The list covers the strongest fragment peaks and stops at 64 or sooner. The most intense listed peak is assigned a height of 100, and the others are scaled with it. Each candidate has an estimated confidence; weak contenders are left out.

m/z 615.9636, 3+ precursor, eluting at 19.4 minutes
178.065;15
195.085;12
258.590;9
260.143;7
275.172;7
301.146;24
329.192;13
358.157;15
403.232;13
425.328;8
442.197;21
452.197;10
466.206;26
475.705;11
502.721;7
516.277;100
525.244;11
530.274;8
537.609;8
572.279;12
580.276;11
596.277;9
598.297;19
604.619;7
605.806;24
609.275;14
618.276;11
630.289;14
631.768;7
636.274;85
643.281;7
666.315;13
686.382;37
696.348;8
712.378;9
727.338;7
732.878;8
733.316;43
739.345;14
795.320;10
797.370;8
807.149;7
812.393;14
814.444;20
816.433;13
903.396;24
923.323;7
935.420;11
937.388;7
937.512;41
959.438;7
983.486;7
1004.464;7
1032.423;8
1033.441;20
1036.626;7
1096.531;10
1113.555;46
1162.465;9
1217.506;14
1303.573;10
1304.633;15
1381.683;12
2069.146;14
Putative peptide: GHP(ox)GTP(ox)GPP(ox)GEQGLP(ox)GAAGK 70%
Fragment ions: 516.277 y6, 636.274 b7, 1113.555 y12, 733.316 b8, 686.382 y8, 466.206 b5, 903.396 b10, 605.806 y13++, 814.444 y9, 358.157 b8-H2O++, 1217.506 b13, 403.232 y5, 195.085 b2, 1096.531 y12-NH3, 452.197 b10++, 1032.423 b11, 983.486 y11-NH3, 275.172 y3

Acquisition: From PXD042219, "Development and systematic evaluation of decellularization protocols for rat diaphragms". Sample: Rattus norvegicus. Proteolysis was carried out with trypsin. The instrument in this experiment was impact II.